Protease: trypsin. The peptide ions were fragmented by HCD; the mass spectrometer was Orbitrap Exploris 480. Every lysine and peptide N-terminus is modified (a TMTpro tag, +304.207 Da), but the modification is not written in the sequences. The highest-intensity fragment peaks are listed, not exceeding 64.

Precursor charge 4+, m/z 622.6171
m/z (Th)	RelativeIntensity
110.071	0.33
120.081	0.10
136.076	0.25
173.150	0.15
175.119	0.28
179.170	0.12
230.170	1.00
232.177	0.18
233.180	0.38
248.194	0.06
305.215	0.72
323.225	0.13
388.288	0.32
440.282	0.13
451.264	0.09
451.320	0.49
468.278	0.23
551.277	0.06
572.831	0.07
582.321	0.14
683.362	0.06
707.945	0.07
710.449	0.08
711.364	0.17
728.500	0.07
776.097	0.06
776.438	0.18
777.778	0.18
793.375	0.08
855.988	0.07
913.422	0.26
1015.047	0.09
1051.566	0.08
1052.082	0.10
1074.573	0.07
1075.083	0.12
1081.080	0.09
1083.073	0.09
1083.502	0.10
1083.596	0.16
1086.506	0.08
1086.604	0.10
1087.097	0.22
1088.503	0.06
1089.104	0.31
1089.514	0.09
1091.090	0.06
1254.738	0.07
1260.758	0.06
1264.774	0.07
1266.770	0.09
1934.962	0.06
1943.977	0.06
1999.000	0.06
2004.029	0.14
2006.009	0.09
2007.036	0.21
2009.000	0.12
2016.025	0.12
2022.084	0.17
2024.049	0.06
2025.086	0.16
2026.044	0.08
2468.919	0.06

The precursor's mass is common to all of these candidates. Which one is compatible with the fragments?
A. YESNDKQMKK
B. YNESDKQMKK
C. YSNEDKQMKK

Answer: B
Matching b and y ions: 3 for A, 5 for B and 3 for C.

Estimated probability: 99%
Peak identities:
* 136.076 = immonium Y
* 305.215 = tag ion
* 440.282 = a1
* 451.320 = y1
* 468.278 = b1
* 582.321 = b2
* 683.362 = a3
* 711.364 = b3
* 913.422 = b5